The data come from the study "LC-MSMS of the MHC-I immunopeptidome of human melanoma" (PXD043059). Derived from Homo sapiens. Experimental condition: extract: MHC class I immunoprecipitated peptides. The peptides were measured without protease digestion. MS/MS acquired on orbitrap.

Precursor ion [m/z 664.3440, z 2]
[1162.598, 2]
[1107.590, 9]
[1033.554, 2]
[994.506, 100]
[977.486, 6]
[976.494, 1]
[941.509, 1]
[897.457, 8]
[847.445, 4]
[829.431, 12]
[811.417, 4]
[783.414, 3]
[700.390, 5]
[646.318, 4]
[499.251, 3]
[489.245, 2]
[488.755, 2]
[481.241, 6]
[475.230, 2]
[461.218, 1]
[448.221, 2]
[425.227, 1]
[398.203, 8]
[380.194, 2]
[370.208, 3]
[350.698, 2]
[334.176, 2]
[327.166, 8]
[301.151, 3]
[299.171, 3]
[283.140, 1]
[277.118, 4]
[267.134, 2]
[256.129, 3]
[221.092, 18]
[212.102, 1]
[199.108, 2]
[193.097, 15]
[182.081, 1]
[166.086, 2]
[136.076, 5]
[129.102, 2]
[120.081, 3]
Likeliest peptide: GYLPNGRFKEF
Estimated probability: 99%
Modifications: none; Mass error: +1.0 ppm; Intensity explained: 70%; Bonds covered: 6 of 10; Protein: Glycerol-3-phosphate acyltransferase 4 (GPAT4, Q86UL3); Position in protein: 198-208; Organism: Homo sapiens; Precursor neutral mass: 1326.673 Da; Order taken from the database: G1-Y2, G6-K9
Peak labels: 166.086 -> y1 +F, 783.414 -> y6, 897.457 -> y7 +N, 994.506 -> y8 +P, 1107.590 -> y9 +L, 221.092 -> b2 +GY, 334.176 -> b3 +L, 1033.554 -> b9, 1162.598 -> b10 +E, 277.118 -> y2-H2O, 976.494 -> y8-H2O, 977.486 -> y8-NH3, 488.755 -> y8-H2O^2, 489.245 -> y8-NH3^2, 193.097 -> a2, 212.102 -> int(PN), 425.227 -> int(PNGR), 700.390 -> int(PNGRFK), 120.081 -> imm F, 136.076 -> imm Y